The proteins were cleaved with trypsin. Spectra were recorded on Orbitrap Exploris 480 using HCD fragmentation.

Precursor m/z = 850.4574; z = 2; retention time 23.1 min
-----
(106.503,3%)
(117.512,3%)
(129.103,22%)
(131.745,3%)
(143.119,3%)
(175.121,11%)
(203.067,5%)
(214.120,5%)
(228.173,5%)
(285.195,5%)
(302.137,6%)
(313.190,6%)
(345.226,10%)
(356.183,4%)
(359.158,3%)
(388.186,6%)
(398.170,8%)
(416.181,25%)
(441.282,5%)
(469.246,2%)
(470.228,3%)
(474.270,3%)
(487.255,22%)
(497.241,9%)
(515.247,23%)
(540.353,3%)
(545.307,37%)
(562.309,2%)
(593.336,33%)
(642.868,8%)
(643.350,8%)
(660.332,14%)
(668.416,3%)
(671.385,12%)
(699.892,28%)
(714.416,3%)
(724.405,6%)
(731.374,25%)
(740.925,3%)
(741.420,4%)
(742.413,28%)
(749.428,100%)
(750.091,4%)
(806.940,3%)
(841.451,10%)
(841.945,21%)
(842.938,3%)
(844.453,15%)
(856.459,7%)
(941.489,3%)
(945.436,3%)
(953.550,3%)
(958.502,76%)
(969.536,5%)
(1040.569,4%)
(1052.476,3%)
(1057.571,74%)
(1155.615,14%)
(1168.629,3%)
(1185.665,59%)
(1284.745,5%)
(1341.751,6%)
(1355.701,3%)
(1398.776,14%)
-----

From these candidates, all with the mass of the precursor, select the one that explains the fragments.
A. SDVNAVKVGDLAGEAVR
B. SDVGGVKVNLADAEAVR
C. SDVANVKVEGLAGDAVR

B - SDVGGVKVNLADAEAVR. b and y ions that find a matching peak: 13 for A, 31 for B and 9 for C.

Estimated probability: 0.99
Fragment assignments: 175.121 -> y_1; 345.226 -> y_3; 474.270 -> y_4; 545.307 -> y_5; 660.332 -> y_6; 731.374 -> y_7; 844.453 -> y_8; 958.502 -> y_9; 1057.571 -> y_10; 1185.665 -> y_11; 593.336 -> y_11^2; 1284.745 -> y_12; 642.868 -> y_12^2; 1341.751 -> y_13; 671.385 -> y_13^2; 1398.776 -> y_14; 699.892 -> y_14^2; 749.428 -> y_15^2; 806.940 -> y_16^2; 203.067 -> b_2; 302.137 -> b_3; 359.158 -> b_4; 416.181 -> b_5; 515.247 -> b_6; 643.350 -> b_7; 742.413 -> b_8; 856.459 -> b_9; 969.536 -> b_10; 1040.569 -> b_11; 1155.615 -> b_12; 1355.701 -> b_14; 1168.629 -> y_11-NH3; 398.170 -> b_5-H2O; 497.241 -> b_6-H2O; 724.405 -> b_8-H2O; 388.186 -> a_5; 487.255 -> a_6; 714.416 -> a_8; 841.451 -> parent-H2O^2; 841.945 -> parent-NH3^2; 214.120 -> internal VN; 228.173 -> internal VK; 285.195 -> internal GVK; 313.190 -> internal VGGV; 441.282 -> internal VKVN